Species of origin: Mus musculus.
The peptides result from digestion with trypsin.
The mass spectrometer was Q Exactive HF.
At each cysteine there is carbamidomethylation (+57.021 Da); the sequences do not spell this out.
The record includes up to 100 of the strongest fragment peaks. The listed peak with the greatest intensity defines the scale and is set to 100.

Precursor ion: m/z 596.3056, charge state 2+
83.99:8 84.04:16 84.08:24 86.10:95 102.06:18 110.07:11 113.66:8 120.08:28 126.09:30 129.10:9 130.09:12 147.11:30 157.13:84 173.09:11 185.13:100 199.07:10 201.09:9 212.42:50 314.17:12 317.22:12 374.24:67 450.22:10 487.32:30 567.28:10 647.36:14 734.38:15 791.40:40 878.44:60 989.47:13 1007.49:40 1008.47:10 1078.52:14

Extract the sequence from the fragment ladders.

The uncharged mass of the precursor at m/z 596.3056 (2+) is 1190.597 Da.

With water plus a proton (19.018) as the starting point, the y ladder from the C-terminus reads:
y1 147.11: +128.09 = K
y(n) 317.22: +170.11 = possibly A + V, or G + L/I
y(n) 374.24: +57.02 = G
y(n) 487.32: +113.08 = L/I
y(n) 647.36: +160.04 = C(+57.02)
y(n) 734.38: +87.02 = S
y(n) 791.40: +57.02 = G
y(n) 878.44: +87.04 = S
y(n) 1007.49: +129.05 = E
y(n) 1078.52: +71.03 = A
The last y ion falls 113.08 short of MH+, which corresponds to L/I

The b series is read from the N-terminus and starts from a proton (1.007):
b2 185.13: +184.12 = possibly A + L/I
b3 314.17: +129.04 = E

These steps get as far as LAESGSCLG<170.11>K, leaving the gaps open. Any L could be I.

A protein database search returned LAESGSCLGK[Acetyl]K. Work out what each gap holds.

- K[Acetyl]: calculated 170.106, observed 170.11
Whole peptide: calculated 1190.597 Da, measured 1190.597.

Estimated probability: 99%
Fragment ions:
m/z 84.04: imm E-H2O
m/z 84.08: imm K-NH3
m/z 86.10: imm L/I
m/z 102.06: imm E
m/z 126.09: imm K(ac)-NH3
m/z 129.10: y1-H2O
m/z 130.09: y1-NH3
m/z 147.11: y1
m/z 157.13: a2
m/z 173.09: AE-CO internal
m/z 185.13: b2
m/z 201.09: AE internal
m/z 314.17: b3
m/z 317.22: y2
m/z 374.24: y3
m/z 487.32: y4
m/z 647.36: y5
m/z 734.38: y6
m/z 791.40: y7
m/z 878.44: y8
m/z 989.47: y9-H2O
m/z 1007.49: y9
m/z 1078.52: y10